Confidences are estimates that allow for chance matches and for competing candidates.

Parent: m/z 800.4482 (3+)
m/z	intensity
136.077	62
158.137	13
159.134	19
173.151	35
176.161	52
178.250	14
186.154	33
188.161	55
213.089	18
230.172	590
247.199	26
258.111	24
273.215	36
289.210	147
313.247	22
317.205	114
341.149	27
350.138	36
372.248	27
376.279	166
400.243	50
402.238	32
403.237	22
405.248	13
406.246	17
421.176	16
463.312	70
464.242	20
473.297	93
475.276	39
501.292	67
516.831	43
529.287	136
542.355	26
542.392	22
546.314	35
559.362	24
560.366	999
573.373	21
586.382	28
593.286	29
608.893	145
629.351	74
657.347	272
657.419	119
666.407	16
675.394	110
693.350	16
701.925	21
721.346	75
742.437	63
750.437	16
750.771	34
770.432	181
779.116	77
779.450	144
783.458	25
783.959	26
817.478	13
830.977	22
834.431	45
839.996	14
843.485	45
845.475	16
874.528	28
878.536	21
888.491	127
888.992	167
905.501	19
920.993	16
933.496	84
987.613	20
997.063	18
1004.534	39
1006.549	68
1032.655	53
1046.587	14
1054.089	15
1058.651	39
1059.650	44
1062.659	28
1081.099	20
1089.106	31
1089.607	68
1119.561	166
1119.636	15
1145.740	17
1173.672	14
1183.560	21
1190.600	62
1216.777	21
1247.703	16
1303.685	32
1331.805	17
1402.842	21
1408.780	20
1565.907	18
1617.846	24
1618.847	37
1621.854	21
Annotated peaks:
376.279 → y1
463.312 → y2
560.366 → y3
675.394 → y4
1032.655 → y5
516.831 → y5++
1145.740 → y6
573.373 → y6++
1216.777 → y7
608.893 → y7++
1331.805 → y8
666.407 → y8++
1402.842 → y9
701.925 → y9++
1565.907 → y10
783.458 → y10++
839.996 → y11++
317.205 → b1
464.242 → b2
593.286 → b3
721.346 → b4
834.431 → b5
1183.560 → b8
542.355 → y3-H2O
400.243 → b2-CH4SO
529.287 → b3-CH4SO
657.347 → b4-CH4SO
770.432 → b5-CH4SO
933.496 → b6-CH4SO
1004.534 → b7-CH4SO
1119.561 → b8-CH4SO
1190.600 → b9-CH4SO
1303.685 → b10-CH4SO
289.210 → a1
693.350 → a4
779.116 → p-CH4SO+++
258.111 → internal-ADA
350.138 → internal-YAD
421.176 → internal-YADA
542.392 → internal-AIK[TMT6plex]
586.382 → internal-IK[TMT6plex]D
657.419 → internal-DAIK[TMT6plex]
136.077 → imm(Y)
230.172 → tag ion
779.450 → p-CH4SO+++ iso1
783.959 → y10++ iso1
Ranked matches:
- [TMT6plex]-SM[Oxidation]EQIYADAIK[TMT6plex]DPSK[TMT6plex]: 99%
PTMs: a TMT 6/10/11-plex tag on the N-terminus, oxidation on M2, a TMT 6/10/11-plex tag on K11 and a TMT 6/10/11-plex tag on K15
Chemical formula: C97[13C]12H178N21[15N]3O33S
Monoisotopic mass: 2398.3022 Da
Intensity explained: 70%
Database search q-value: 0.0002
Order not fixed by the main ion series: none

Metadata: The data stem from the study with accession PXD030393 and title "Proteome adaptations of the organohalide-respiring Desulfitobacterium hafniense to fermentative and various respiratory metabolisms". Sample from Desulfitobacterium hafniense DCB-2. Recorded for this sample: strain: DCB-2; material: cells; extract: OFF-Gel peptide fraction; fraction: 02. Protease used: trypsin. Which instrument and fragmentation? Orbitrap Fusion Lumos and HCD.